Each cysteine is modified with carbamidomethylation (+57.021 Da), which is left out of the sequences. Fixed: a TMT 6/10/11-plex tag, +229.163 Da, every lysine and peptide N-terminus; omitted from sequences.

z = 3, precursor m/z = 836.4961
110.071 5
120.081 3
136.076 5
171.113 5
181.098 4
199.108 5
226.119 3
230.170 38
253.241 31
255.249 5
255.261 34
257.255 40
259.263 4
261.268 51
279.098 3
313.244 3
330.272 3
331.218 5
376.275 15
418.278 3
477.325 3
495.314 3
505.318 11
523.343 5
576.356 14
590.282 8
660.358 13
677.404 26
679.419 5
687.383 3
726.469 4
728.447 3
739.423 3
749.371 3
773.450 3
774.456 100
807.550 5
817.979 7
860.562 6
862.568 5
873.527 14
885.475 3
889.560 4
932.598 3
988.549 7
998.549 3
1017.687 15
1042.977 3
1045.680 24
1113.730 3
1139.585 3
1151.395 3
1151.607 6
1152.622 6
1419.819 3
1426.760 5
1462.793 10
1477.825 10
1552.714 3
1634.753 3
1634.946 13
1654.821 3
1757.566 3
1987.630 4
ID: TFKPIPTLYDVPTAEK
Assignment confidence: 99%
Theoretical neutral mass: 2506.4655 Da | Mass error: +0.4 ppm | Matched intensity: 55% | Backbone bonds with an ion: 12 of 15 | Source protein: L-gulonate 3-dehydrogenase (MGAL_10B068546, A0A8B6BG73) | Taxon: Mytilus galloprovincialis | Stretches of unproven order: F2-K3, P6-L8
Peak annotations: 120.081 (imm(F)), 136.076 (imm(Y)), 171.113 (int(PT-CO)), 181.098 (int(PT-H2O)), 199.108 (int(PT)), 230.170 (intact tag), 279.098 (int(YD)), 331.218 (b1), 376.275 (y1), 418.278 (b3++), 505.318 (y2), 523.343 (b5++), 576.356 (y3), 590.282 (int(PTLYD)), 677.404 (y4), 774.456 (y5), 807.550 (a3), 817.979 (b10++), 873.527 (y6), 932.598 (b4), 988.549 (y7), 1017.687 (a5), 1045.680 (b5), 1151.607 (y8), 1462.793 (y11), 1634.946 (b10)

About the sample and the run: Sample: Mytilus galloprovincialis. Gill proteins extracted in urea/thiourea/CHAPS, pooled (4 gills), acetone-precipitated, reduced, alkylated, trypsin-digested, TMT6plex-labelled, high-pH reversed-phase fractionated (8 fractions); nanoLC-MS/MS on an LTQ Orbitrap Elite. Sample conditions: run type: fraction series; material: gills; mixed conditions: control, solvent control (acetone) and TDCPP 10 µg/L at 7 and 28 days; extract: high pH reversed-phase peptide fraction; fraction: fraction 7. Peptides were generated by digestion with trypsin. What were the spectra measured on? LTQ Orbitrap Elite.